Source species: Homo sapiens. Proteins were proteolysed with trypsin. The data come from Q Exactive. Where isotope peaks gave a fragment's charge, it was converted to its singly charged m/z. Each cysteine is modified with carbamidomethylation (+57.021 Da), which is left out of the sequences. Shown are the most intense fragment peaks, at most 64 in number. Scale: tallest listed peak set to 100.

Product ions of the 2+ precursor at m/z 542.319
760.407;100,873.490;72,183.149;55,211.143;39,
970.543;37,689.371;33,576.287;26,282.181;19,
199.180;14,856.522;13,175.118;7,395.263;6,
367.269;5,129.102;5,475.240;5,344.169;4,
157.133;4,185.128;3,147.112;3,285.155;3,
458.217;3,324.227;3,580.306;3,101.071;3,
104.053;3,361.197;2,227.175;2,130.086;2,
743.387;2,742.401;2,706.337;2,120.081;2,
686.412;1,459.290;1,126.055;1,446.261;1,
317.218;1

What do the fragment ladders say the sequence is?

The precursor appears at m/z 542.319 with charge 2+; its neutral mass is 1082.623 Da.

y ions read from the C-terminal end; the starting point is water plus a proton (19.018):
y1 175.118: +156.100 = R
y2 361.197: +186.079 = W
y3 475.240: +114.043 = N
y4 576.287: +101.047 = T
y5 689.371: +113.084 = L/I
y6 760.407: +71.036 = A
y7 873.490: +113.083 = L/I
y8 970.543: +97.053 = P
Subtract the last y ion from the whole peptide (MH+): 113.09 = L/I

The b series goes from the N-terminus, and its starting value is a proton (1.007):
b2 211.143: +210.136 = a mass that would fit L/I + P
b3 324.227: +113.084 = L/I
b4 395.263: +71.036 = A

LPLALTNWR, calculated mass 1082.624 Da, is the peptide that was matched. The steps do not tell L from I, so the letters chosen there are not shown by the ladders.

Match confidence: very strong
Assigned peaks:
  175.118 y1
  361.197 y2
  475.240 y3
  576.287 y4
  689.371 y5
  760.407 y6
  873.490 y7
  970.543 y8
  211.143 b2
  324.227 b3
  395.263 b4
  344.169 y2-NH3
  458.217 y3-NH3
  742.401 y6-H2O
  743.387 y6-NH3
  183.149 a2
  367.269 a4
  157.133 int LA-CO
  185.128 int LA
  282.181 int PLA